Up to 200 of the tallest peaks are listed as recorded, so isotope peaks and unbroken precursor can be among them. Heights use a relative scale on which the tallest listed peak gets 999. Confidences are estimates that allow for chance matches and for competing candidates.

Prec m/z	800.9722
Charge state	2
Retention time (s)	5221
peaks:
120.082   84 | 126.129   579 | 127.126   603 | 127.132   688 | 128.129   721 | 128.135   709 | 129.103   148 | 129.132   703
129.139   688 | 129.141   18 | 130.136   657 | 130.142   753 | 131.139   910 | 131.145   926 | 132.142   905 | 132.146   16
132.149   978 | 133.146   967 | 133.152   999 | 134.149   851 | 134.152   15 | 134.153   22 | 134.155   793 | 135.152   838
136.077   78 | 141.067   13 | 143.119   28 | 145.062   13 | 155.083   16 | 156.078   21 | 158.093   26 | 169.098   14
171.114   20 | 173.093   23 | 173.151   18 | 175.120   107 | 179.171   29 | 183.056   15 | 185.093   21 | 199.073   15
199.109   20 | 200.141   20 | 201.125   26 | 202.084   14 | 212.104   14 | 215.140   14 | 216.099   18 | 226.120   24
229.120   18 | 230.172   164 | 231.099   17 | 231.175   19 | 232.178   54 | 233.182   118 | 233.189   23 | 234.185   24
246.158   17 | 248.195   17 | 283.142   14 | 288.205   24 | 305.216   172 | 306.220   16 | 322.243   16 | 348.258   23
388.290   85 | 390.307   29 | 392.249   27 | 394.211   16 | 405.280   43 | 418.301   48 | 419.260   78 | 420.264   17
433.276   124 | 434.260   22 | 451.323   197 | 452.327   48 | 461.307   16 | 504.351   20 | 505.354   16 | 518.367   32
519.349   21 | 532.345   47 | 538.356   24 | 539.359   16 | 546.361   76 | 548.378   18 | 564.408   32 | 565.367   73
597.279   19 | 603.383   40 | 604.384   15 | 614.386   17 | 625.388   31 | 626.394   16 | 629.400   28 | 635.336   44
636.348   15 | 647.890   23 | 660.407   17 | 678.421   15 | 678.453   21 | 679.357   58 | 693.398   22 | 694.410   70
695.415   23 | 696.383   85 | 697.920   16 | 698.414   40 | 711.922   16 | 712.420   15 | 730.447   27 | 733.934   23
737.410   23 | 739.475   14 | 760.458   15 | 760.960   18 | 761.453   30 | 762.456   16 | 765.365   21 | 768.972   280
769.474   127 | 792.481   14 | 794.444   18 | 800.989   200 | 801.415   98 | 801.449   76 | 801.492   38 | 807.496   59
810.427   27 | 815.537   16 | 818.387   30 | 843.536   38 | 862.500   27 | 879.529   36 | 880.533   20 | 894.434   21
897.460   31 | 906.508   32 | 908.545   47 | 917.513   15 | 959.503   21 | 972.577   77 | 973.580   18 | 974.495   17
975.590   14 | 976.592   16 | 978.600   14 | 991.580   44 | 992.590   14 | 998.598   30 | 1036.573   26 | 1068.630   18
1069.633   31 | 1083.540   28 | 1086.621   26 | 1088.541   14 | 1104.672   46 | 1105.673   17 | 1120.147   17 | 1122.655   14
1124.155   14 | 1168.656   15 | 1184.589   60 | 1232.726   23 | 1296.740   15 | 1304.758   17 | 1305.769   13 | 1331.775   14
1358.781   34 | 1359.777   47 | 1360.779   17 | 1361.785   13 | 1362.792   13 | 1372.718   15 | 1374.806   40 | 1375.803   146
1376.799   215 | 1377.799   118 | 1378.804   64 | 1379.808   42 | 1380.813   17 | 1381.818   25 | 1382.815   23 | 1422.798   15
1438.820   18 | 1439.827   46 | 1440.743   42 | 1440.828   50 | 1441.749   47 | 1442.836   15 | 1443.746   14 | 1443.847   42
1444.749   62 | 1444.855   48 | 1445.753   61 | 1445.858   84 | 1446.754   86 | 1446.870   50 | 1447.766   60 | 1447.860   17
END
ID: (tmtpro)-QLM(ox)TLENK(tmtpro), probability 0.99
Share of listed intensity explained: 75%
Bonds covered: 7 of 7
Observed mass: 1599.930 Da
Residues whose order the peaks leave open: none
Peak identities: tag reporter at 133.152, tag reporter at 132.149, tag reporter at 133.146, tag reporter at 131.145, tag reporter at 131.139, tag reporter at 132.142, tag reporter at 134.149, tag reporter at 135.152, tag reporter at 134.155, tag reporter at 130.142, tag reporter at 128.129, tag reporter at 128.135, tag reporter at 129.132, tag reporter at 127.132, tag reporter at 129.139, tag reporter at 130.136, tag reporter at 127.126, tag reporter at 126.129, p-CH4SO²⁺ at 768.972, y1 at 451.323, intact tag at 305.216, p-CH4SO²⁺ 13C at 769.474, b1 at 433.276, b6-CH4SO at 972.577, b2 at 546.361, y2 at 565.367, y3 at 694.410, y4 at 807.496, y1 13C at 452.327, y5 at 908.545, y7-CH4SO at 1104.672, y6-CH4SO at 991.580, a1 at 405.280, b5-CH4SO at 843.536, a2 at 518.367, b3-CH4SO at 629.400, b4-CH4SO at 730.447, b6 at 1036.573, b7-CH4SO at 1086.621, y3 13C at 695.415, tag reporter at 134.153, b3 at 693.398, b6-CH4SO 13C at 973.580, b4 at 794.444, tag reporter at 129.141, y7-CH4SO 13C at 1105.673, intact tag 13C at 306.220, tag reporter at 132.146, y7 at 1168.656, tag reporter at 134.152, y6-CH4SO 13C at 992.590
Probable co-eluting peptide: (tmtpro)-ITWSNPPAQGAR/2 at m/z 801.45, with y1 at 175.120, y2 at 246.158, b2 at 519.349, y7 at 696.383, y8 at 810.427, y9 at 897.460, b5 at 906.508, y10 at 1083.540, y11 at 1184.589

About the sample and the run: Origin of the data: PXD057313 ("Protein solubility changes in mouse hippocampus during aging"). Source species: Mus musculus. Sample details: run type: fraction series; material: hippocampus; fraction: 9. Proteins were cut into peptides with trypsin. Data were collected with HCD fragmentation on Orbitrap Exploris 480.